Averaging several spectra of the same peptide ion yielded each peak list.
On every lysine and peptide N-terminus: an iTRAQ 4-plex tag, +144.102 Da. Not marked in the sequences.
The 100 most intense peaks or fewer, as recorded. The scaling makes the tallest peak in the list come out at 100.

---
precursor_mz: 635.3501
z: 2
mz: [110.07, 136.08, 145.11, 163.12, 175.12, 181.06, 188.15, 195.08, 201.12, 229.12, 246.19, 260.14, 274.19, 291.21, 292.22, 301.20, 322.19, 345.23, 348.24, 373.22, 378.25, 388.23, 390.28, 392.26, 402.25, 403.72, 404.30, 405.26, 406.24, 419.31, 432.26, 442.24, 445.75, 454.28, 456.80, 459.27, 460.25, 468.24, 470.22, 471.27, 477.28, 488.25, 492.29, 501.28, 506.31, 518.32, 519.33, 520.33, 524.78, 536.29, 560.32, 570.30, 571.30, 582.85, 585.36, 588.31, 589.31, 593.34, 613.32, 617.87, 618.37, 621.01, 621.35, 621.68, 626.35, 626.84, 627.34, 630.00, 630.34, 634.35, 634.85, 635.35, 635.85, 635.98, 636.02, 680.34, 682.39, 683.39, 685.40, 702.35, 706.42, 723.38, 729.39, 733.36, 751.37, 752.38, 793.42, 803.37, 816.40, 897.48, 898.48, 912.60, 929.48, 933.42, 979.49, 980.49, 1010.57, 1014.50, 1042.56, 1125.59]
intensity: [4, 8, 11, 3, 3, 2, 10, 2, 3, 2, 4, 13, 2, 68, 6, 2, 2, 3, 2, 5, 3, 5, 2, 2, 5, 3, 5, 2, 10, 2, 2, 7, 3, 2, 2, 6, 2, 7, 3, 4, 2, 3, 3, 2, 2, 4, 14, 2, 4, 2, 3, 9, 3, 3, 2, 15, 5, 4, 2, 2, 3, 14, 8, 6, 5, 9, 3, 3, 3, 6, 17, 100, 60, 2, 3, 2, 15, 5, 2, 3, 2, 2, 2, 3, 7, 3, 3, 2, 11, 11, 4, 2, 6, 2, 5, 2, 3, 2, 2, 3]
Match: DISQYIDK, 99%
Mods: only the fixed ones; Theoretical neutral mass: 1268.6856 Da; Matched intensity: 65%; Cleavages seen: 7 of 7; Order not shown by the fragments: none
Assignments: 136.08 = imm(Y) | 145.11 = cleaved tag | 201.12 = internal IS | 229.12 = internal ID | 260.14 = b1 | 274.19 = y1-NH3 | 291.21 = y1 | 292.22 = y1 13C | 345.23 = a2 | 373.22 = b2 | 388.23 = y2-H2O | 406.24 = y2 | 432.26 = a3 | 442.24 = b3-H2O | 460.25 = b3 | 519.33 = y3 | 520.33 = y3 13C | 560.32 = a4 | 570.30 = b4-H2O | 571.30 = b4-H2O 13C | 588.31 = b4 | 589.31 = b4 13C | 626.35 = precursor-H2O²⁺ | 626.84 = precursor-NH3²⁺ | 627.34 = precursor-NH3²⁺ 13C | 635.35 = precursor²⁺ | 635.85 = precursor²⁺ 13C | 682.39 = y4 | 683.39 = y4 13C | 723.38 = a5 | 751.37 = b5 | 752.38 = b5 13C | 793.42 = y5-NH3 | 897.48 = y6 | 898.48 = y6 13C | 979.49 = b7 | 980.49 = b7 13C | 1010.57 = y7

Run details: This one is from Plasmodium falciparum. Fragmentation method: HCD.